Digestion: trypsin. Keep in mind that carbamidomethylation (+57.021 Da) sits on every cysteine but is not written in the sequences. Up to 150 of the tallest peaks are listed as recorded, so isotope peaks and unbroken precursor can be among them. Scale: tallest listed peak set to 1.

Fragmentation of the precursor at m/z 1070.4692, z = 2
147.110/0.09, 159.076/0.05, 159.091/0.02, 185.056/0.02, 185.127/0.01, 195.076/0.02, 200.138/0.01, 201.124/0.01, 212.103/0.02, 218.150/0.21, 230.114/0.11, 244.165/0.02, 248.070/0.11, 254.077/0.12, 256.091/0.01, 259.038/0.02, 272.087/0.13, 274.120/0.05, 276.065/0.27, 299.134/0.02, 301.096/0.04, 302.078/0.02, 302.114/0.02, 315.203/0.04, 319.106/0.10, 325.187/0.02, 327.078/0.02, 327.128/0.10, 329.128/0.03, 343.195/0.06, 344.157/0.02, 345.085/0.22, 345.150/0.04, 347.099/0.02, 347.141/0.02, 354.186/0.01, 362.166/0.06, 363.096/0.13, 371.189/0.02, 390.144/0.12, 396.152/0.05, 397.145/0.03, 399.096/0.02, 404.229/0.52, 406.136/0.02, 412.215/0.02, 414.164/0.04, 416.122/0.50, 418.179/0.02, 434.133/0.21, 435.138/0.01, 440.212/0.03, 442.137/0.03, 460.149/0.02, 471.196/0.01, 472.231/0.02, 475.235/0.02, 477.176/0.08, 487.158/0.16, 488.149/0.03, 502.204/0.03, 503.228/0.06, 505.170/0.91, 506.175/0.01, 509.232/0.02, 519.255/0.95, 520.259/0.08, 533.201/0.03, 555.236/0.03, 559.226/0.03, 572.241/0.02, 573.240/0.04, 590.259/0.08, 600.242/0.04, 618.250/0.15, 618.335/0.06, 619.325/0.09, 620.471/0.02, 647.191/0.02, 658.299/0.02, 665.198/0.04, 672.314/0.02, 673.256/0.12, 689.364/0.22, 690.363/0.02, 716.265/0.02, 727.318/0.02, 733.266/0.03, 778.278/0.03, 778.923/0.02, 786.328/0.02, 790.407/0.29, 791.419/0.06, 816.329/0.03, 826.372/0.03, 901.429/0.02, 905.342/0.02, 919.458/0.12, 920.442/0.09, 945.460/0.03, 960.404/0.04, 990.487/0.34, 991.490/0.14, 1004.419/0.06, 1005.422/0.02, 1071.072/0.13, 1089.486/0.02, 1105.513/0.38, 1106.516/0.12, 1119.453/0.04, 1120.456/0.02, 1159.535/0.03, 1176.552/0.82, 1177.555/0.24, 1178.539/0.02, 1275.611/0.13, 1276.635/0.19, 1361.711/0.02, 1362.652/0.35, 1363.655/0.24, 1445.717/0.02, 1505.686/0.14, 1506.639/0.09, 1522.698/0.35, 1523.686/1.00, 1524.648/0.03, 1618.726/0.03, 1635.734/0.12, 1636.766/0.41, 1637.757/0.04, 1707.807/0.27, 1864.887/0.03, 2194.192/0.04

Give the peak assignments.
internal SA 159.08; Imm-W 159.09; internal AI 185.13; y2-H2O 200.14; y2-NH3 201.12; internal SAA-H2O 212.10; y2 218.15; internal SAA 230.11; a2 248.07; internal IC 274.12; b2 276.07; internal CSA-H2O 301.10; internal N[+0.9840]W 302.11; internal CSA 319.11; internal SAAI 343.20; b3-H2O 345.09; b3 363.10; internal CSAA 390.14; y3 404.23; a4 406.14; b4-H2O 416.12; b4 434.13; b4 isotope 435.14; a5 477.18; b5-H2O 487.16; b5 505.17; b5 isotope 506.18; y4 519.26; y4 isotope 520.26; a6 590.26; b6-H2O 600.24; b6 618.25; y6 689.36; y6 isotope 690.36; b7 778.28; y7 790.41; y8 919.46; y9 990.49; y9 isotope 991.49; y10 1105.51; y10 isotope 1106.52; y11-NH3 1159.54; y11 1176.55; y11 isotope 1177.56; y12 1275.61; y13 1362.65; y13 isotope 1363.66; y15-NH3 1618.73; y18 1864.89

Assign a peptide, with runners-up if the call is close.
DCSAAICSVADAETAVN[+0.9840]WAK
Probability correct: 0.99

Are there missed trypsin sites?
None.

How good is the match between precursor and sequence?
Theoretical m/z 1070.4697; mass error -0.5 ppm.

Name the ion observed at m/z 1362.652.
m/z: 1362.652 | Ion: y13 | Description: the last 13 residues (SVADAETAVNWAK), charge 1+